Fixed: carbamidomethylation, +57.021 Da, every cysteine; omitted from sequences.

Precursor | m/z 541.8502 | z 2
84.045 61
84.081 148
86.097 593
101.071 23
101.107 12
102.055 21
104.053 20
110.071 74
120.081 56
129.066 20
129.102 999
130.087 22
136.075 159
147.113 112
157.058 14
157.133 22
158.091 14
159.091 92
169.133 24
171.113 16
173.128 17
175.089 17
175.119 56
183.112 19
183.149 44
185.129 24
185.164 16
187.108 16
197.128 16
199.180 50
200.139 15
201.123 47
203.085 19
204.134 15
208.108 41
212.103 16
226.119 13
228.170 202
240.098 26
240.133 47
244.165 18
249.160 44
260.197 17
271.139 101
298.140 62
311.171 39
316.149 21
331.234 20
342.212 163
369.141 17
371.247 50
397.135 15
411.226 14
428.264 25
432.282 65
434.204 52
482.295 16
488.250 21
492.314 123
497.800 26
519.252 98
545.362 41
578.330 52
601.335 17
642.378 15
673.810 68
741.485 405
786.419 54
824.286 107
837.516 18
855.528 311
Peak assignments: y1 +K (147.113), y2 +L (260.197), y3 +A (331.234), y4 +T (432.282), y5 +L (545.362), y7 +PV (741.485), y7(2+) (371.247), y8 +N (855.528), y8(2+) (428.264), y9(2+) +K (492.314), b2 +VK (228.170), b3 +N (342.212), y1-H2O (129.102), y1-NH3 (130.087), y8-H2O (837.516), int AL-CO (157.133), int PV-CO (169.133), int AL (185.129), int PV (197.128), int NP (212.103), int NPV (311.171), int PVLTA (482.295), Imm-K-NH3 (84.081), Imm-L/I (86.097), Imm-K (101.107)
Best match: VKNPVLTALK
Chance of being right: 0.99
Other possibilities: none found
Formula: C50H91N13O13 | Error: -0.1 ppm | Share of listed intensity explained: 66% | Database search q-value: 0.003

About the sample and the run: Conditions of this sample: material: salivary glands (mature females); extract: soluble protein, trypsin digest. Digest: trypsin. What were the spectra measured on? Q Exactive Plus.